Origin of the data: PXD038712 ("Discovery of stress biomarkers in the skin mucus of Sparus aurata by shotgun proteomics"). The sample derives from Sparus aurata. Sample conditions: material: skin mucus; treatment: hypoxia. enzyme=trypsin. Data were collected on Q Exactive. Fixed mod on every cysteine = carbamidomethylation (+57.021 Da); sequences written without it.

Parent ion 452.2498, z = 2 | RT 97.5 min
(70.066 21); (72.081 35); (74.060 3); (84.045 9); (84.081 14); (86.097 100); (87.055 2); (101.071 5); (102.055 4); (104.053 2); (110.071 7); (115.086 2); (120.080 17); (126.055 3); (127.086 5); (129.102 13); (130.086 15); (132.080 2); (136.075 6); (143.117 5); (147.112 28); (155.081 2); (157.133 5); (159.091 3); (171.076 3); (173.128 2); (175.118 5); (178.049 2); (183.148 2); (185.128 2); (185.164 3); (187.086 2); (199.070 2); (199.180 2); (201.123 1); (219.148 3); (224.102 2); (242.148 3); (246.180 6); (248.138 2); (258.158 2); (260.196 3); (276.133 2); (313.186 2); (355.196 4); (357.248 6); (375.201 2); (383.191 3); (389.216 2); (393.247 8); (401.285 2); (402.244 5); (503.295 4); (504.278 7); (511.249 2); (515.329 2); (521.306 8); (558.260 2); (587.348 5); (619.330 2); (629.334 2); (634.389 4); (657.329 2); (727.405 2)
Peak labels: [(147.112, "y1"), (246.180, "y2"), (393.247, "y3"), (521.306, "y4"), (634.389, "y5"), (199.070, "b2"), (383.191, "b4"), (511.249, "b5"), (129.102, "y1-H2O"), (130.086, "y1-NH3"), (503.295, "y4-H2O"), (504.278, "y4-NH3"), (84.045, "a1"), (171.076, "a2"), (355.196, "a4"), (157.133, "AL-CO internal"), (185.128, "AL internal"), (242.148, "LQ internal"), (248.138, "QF-CO internal"), (276.133, "QF internal"), (313.186, "ALQ internal"), (375.201, "QFV internal"), (389.216, "LQF internal"), (72.081, "V immonium"), (84.081, "K-NH3 immonium"), (86.097, "L/I immonium"), (101.071, "Q immonium"), (120.080, "F immonium")]
Sequence: (pyro)-QSALQFVK
Assignment confidence: very high
Chemical formula: C42H66N10O12
Calculated monoisotopic mass: 902.4862 Da
Error: -1.2 ppm
Matched intensity: 71%
Bond coverage: 6 of 7
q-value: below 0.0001